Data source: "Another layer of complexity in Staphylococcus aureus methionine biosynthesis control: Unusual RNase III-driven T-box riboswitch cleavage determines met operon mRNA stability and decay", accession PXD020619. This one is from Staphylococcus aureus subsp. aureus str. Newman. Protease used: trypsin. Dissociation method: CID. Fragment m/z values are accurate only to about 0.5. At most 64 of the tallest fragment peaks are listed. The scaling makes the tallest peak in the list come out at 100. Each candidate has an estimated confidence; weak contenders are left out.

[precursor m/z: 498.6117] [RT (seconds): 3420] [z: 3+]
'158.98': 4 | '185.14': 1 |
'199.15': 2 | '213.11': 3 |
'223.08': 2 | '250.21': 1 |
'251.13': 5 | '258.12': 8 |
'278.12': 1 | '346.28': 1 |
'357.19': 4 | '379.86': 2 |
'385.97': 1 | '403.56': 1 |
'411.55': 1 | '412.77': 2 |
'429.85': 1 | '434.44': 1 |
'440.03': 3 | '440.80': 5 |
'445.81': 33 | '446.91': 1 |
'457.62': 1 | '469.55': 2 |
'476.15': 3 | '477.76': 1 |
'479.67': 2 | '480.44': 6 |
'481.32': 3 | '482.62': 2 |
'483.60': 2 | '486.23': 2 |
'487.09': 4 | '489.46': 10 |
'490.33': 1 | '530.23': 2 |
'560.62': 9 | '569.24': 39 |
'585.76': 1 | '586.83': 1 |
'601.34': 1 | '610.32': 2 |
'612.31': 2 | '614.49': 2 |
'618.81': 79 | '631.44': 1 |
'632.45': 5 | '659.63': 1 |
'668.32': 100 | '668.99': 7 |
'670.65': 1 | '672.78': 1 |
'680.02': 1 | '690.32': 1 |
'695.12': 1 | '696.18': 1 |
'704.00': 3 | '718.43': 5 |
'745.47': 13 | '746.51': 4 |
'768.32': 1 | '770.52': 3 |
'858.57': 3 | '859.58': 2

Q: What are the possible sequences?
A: SAVVQEGQNFLK(+8)R(+10)
Match probability: 99%
Next best: none

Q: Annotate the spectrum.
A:
m/z 668.32: y11 2+
m/z 618.81: y10 2+
m/z 569.24: y9 2+
m/z 445.81: y11 3+
m/z 560.62: y9-H2O 2+ or y9-NH3 2+
m/z 258.12: b3
m/z 440.80: y7 2+
m/z 357.19: b4
m/z 158.98: b2
m/z 704.00: y12 2+

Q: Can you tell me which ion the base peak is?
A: You are looking at y11 2+ at m/z 668.32, which corresponds to the last 11 residues (VVQEGQNFLKR), charge 2+.